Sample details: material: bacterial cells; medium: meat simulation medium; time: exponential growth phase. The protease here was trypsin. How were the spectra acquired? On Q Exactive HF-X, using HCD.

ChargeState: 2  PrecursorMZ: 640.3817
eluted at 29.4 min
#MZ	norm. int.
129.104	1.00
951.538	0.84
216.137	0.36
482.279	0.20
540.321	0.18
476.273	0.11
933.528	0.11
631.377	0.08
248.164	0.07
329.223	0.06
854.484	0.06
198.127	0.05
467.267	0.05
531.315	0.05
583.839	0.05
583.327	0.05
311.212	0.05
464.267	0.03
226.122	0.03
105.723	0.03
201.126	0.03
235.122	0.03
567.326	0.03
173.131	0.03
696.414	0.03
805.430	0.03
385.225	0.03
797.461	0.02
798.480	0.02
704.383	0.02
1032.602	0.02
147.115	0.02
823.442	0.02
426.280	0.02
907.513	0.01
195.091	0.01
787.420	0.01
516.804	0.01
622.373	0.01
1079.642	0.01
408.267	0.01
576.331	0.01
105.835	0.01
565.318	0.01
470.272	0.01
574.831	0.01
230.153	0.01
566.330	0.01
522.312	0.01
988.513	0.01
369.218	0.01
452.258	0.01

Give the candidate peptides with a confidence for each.
* LSKPGTITPHTK, very high, 99%

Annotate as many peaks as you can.
129.10: y1-18, 147.12: y1, 173.13: a2, 198.13: int(SK-18), 201.13: b2, 216.14: int(SK), 230.15: y2-18, 235.12: int(PH), 248.16: y2, 311.21: b3-18, 329.22: b3, 369.22: int(PGTI), 385.23: y3, 408.27: b4-18, 426.28: b4, 464.27: y4-18, 467.27: y9-18^2, 476.27: y9^2, 482.28: y4, 516.80: b10^2, 531.32: y10-18^2, 540.32: y10^2, 565.32: y5-18, 567.33: b11^2, 574.83: y11-18^2, 583.33: y5, 583.84: y11^2, 631.38: p-18^2, 696.41: y6, 797.46: y7, 798.48: b8, 854.48: y8, 933.53: y9-18, 951.54: y9, 1032.60: b10, 1079.64: y10

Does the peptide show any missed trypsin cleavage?
The peptide contains none.

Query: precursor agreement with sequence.
The error is +15.0 ppm, given a calculated m/z of 640.3721.